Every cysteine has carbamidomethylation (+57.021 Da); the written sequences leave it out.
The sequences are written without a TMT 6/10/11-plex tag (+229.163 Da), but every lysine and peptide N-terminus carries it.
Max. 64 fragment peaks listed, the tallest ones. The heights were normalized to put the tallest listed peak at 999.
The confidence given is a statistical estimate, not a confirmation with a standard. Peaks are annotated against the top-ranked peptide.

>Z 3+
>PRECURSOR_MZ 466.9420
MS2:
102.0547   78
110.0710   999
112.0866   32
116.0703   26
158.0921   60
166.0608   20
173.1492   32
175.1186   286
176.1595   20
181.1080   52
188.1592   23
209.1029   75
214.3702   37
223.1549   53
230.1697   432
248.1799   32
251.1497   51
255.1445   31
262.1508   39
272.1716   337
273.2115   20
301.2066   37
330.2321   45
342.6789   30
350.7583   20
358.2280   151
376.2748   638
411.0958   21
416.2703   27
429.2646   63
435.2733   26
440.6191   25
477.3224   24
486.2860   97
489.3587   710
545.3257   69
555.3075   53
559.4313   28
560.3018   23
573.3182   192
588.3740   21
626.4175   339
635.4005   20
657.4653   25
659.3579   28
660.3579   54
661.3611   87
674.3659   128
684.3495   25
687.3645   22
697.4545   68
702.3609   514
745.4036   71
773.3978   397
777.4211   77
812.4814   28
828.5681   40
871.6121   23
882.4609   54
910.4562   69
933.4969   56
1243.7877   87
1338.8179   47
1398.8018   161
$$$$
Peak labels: [(110.07, "immonium H"), (489.36, "y(2)"), (376.27, "y(1)"), (702.36, "b(5)"), (230.17, "intact tag"), (773.40, "b(6)"), (626.42, "y(3)"), (573.32, "b(4)"), (1398.80, "prec"), (358.23, "b(1)"), (674.37, "a(5)"), (486.29, "b(3)"), (102.05, "immonium E"), (209.10, "int(AH)"), (745.40, "a(6)"), (545.33, "a(4)"), (910.46, "b(7)"), (697.45, "y(4)"), (429.26, "b(2)"), (882.46, "a(7)"), (223.15, "int(HL-CO)"), (555.31, "b(4)-H2O"), (181.11, "int(AH-CO)"), (251.15, "int(HL)"), (330.23, "a(1)"), (684.35, "b(5)-H2O")]
Best match: QAGSEAHLK
Probability: 0.99
Formula: C55[13C]8H105N15[15N]2O18
Monoisotopic mass: 1397.8033 Da
Precursor error: +0.7 ppm
Bond coverage: 8 of 8
Residues the ladder does not order: none

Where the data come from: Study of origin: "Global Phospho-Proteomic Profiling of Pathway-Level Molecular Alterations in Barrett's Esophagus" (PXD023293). The sample was obtained from Homo sapiens. Conditions of this sample: material: esophageal biopsy; multiplexed: Barrett's esophagus, paired adjacent normal and non-Barrett's control biopsies. Proteolysis: trypsin. Spectra were acquired on Q Exactive HF-X. Note that fragments of known charge are reported as if singly charged.